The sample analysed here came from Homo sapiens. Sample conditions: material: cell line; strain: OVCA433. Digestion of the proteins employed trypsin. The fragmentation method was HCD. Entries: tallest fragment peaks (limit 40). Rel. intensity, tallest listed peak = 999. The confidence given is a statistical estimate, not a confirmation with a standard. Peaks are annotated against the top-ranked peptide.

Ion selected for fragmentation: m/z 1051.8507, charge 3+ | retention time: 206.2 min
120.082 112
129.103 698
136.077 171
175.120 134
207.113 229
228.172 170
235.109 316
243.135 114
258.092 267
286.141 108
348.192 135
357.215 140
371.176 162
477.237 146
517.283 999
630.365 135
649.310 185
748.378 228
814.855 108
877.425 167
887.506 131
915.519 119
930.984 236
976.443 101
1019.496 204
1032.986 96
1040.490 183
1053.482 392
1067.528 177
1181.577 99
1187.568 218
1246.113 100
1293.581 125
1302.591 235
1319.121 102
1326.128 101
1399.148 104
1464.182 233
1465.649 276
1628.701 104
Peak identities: {"517.283": "y4", "129.103": "y1-H2O", "930.984": "y15^2", "1067.528": "y18^2", "228.172": "b2", "371.176": "int LPC[Carbamidomethyl]", "357.215": "b3", "630.365": "y5", "1293.581": "b11", "120.082": "imm. F", "1399.148": "y23^2", "1319.121": "b22^2", "976.443": "b16^2", "1032.986": "b17^2"}
Sequence: VKEFC[Carbamidomethyl]ENLSADC[Carbamidomethyl]RENVIMSQILPC[Carbamidomethyl]IK
Match confidence: probable
Molecular formula: C133H221N37O43S4; Calculated mass: 3152.5127 Da; Order taken from the database: V1-K2, F4-L8, S9-D11, C12-V16, M18-I21, P23-K26